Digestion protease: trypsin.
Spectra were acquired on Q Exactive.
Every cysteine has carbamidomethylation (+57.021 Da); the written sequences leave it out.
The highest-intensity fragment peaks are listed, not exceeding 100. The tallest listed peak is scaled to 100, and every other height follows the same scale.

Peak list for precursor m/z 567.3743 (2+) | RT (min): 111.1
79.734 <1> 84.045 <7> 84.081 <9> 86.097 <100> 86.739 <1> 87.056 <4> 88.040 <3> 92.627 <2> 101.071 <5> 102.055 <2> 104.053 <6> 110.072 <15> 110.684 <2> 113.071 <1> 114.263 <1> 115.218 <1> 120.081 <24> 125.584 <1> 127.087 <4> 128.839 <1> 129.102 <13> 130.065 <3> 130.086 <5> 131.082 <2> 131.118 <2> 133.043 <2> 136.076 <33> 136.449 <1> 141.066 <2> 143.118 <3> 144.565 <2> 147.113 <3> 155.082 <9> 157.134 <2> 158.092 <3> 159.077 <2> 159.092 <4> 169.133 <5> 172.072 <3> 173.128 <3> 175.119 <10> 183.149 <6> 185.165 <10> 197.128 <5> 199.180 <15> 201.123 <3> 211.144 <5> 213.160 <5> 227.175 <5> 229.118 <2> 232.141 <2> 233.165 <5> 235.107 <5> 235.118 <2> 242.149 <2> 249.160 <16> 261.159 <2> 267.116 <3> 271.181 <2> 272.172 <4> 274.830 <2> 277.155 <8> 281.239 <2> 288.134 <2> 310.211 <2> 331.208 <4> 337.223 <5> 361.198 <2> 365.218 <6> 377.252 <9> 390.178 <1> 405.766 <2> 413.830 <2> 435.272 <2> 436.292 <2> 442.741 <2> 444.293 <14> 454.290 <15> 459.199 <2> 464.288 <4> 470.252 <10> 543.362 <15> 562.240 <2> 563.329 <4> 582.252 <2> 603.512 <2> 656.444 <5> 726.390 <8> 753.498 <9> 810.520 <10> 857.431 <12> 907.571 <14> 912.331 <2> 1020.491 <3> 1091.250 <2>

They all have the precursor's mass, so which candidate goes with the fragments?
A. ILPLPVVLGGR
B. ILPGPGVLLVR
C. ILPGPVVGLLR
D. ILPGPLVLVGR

D: ILPGPLVLVGR.

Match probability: 0.99
Fragment ions: 86.097: immonium L/I, 158.092: y1-NH3, 175.119: y1, 199.180: a2, 227.175: b2, 232.141: y2, 310.211: internal PLV, 331.208: y3, 365.218: internal LPGP, 377.252: y7^2+, 405.766: y8^2+, 444.293: y4, 454.290: y9^2+, 464.288: internal PGPLV, 543.362: y5, 656.444: y6, 753.498: y7, 810.520: y8, 907.571: y9